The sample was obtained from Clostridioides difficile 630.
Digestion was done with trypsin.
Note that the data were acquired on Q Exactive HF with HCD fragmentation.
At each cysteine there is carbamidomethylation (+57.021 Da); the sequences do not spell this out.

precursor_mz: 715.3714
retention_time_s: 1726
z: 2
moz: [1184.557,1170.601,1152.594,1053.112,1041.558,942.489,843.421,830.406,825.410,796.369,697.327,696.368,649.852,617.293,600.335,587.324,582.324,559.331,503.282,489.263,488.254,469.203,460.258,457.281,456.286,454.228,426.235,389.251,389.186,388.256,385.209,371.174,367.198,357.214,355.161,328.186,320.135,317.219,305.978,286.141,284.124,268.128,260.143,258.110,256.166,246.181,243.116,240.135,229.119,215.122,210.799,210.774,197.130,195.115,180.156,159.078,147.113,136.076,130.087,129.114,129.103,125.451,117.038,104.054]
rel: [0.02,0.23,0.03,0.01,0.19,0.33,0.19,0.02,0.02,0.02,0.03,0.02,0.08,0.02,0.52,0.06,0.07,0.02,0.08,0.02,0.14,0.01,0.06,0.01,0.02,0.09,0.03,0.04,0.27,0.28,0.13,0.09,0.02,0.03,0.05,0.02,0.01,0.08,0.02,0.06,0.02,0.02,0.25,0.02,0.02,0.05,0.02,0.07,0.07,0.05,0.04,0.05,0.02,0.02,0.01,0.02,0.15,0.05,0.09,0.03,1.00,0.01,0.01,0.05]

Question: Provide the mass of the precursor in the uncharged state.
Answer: In daltons, 1428.728, from (m/z − 1.00728) × 2.

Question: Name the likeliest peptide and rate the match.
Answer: MKEVVENPN[+0.9840]AAVK (0.99)

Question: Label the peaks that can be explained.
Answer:
| m/z | ion |
|---|---|
| 147.113 | y_1 |
| 246.181 | y_2 |
| 317.219 | y_3 |
| 388.256 | y_4 |
| 503.282 | y_5 |
| 600.335 | y_6 |
| 843.421 | y_8 |
| 942.489 | y_9 |
| 1041.558 | y_10 |
| 1170.601 | y_11 |
| 649.852 | y_12 2+ |
| 260.143 | b_2 |
| 389.186 | b_3 |
| 488.254 | b_4 |
| 587.324 | b_5 |
| 830.406 | b_7 |
| 1184.557 | b_11 |
| 129.103 | y_1-H2O |
| 130.087 | y_1-NH3 |
| 825.410 | y_8-H2O |
| 1152.594 | y_11-H2O |
| 243.116 | b_2-NH3 |
| 371.174 | b_3-H2O |
| 460.258 | a_4 |
| 559.331 | a_5 |
| 229.119 | int. EV |
| 258.110 | int. N[+0.9840]AA |
| 284.124 | int. PN[+0.9840]A |
| 328.186 | int. EVV |
| 355.161 | int. PN[+0.9840]AA |
| 357.214 | int. KEV |
| 454.228 | int. PN[+0.9840]AAV |
| 104.054 | M immonium |

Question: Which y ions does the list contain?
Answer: y1, y2, y3, y4, y5, y6, y8, y9, y10, y11 and y12.

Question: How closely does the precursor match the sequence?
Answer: Theoretical m/z 715.3714; mass error 0.0 ppm.

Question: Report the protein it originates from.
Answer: (R)-2-hydroxyisocaproyl-CoA dehydratase beta subunit (hadC, Q5U923), residues 8 to 20.

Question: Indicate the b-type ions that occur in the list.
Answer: b2, b3, b4, b5, b7 and b11.